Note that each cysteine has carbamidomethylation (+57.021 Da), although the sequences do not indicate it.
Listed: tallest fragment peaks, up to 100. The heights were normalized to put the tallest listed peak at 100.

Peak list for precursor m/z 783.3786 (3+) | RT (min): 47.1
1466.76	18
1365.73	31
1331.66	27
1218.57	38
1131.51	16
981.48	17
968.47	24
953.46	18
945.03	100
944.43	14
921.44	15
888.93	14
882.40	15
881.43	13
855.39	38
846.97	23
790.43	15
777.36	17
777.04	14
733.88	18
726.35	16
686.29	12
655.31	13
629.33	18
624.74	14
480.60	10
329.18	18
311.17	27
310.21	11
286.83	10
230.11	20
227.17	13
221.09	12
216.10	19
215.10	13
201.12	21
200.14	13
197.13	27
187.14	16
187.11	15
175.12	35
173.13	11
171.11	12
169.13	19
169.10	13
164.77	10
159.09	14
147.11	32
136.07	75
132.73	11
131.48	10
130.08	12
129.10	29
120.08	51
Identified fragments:
  147.11 y1 +K
  655.31 y7
  726.35 y8 +A
  855.39 y9 +E
  968.47 y10 +I
  1218.57 y12 +SY
  1331.66 y13 +L
  888.93 y17^2
  215.10 b2 +VD
  944.43 b17^2
  129.10 y1-H2O
  130.08 y1-NH3
  200.14 y2-H2O
  201.12 y2-NH3
  686.29 b6-NH3
  187.11 a2
  777.36 parent-H2O^3
  136.07 Imm-Y
Ranking:
* VDTQQMNTVLSYIEAGHADGAK 90%
Mods: none; Monoisotopic mass: 2347.1114 Da; Precursor error: +1.1 ppm; Intensity explained: 37%; Bond coverage: 10 of 21; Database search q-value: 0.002; Observed mass: 2347.114 Da; Stretches of unproven order: V1-D2, T3-Q5, M6-V9, S11-Y12, G16-H17, A18-A21

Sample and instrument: Peptides were produced with trypsin as the protease. Note that the data were acquired on Orbitrap Exploris 480 with HCD fragmentation.